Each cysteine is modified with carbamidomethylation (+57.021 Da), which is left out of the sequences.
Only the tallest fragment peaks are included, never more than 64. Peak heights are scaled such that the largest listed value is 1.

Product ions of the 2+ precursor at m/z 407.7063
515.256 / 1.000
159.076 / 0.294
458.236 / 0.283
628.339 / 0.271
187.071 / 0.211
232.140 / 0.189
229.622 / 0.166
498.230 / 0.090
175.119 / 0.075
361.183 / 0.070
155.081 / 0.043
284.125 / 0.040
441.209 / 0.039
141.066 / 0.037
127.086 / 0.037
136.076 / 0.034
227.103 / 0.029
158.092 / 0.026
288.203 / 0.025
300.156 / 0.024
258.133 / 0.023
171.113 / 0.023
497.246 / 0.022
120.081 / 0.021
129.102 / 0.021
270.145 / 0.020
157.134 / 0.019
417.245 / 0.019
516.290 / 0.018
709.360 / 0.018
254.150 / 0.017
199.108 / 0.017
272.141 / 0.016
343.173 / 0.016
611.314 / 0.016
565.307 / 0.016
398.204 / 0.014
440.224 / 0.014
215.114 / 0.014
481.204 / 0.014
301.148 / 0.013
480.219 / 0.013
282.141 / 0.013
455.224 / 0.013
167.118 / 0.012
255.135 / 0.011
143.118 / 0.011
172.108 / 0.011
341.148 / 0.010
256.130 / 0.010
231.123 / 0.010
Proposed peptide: DALGPEGR
Certainty: 0.99
Runners-up: none found
Monoisotopic mass: 813.3981 Da | Precursor mass error: -0.0 ppm | Intensity explained: 88% | Cleavages seen: 6 of 7 | Protein's organism: Mus musculus | Neutral mass: 813.398 Da
Labelled peaks: {"y1": 175.119, "y2": 232.140, "y3": 361.183, "y4": 458.236, "y4++": 229.622, "y5": 515.256, "y5++": 258.133, "y6": 628.339, "b2": 187.071, "b3": 300.156, "y1-NH3": 158.092, "y2-NH3": 215.114, "y3-H2O": 343.173, "y4-H2O": 440.224, "y4-NH3": 441.209, "y5-H2O": 497.246, "y5-NH3": 498.230, "y6-NH3": 611.314, "a2": 159.076, "GP-CO internal": 127.086, "LG-CO internal": 143.118, "GP internal": 155.081, "LG internal": 171.113, "PE-CO internal": 199.108, "PE internal": 227.103, "GPE internal": 284.125, "GPEG internal": 341.148}

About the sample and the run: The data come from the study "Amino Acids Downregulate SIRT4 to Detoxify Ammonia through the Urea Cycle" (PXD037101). Species: Mus musculus. Conditions of this sample: material: liver; extract: carbamyl-lysine peptide immunoenrichment. enzyme=trypsin. Which instrument and fragmentation? Orbitrap Fusion Lumos and HCD.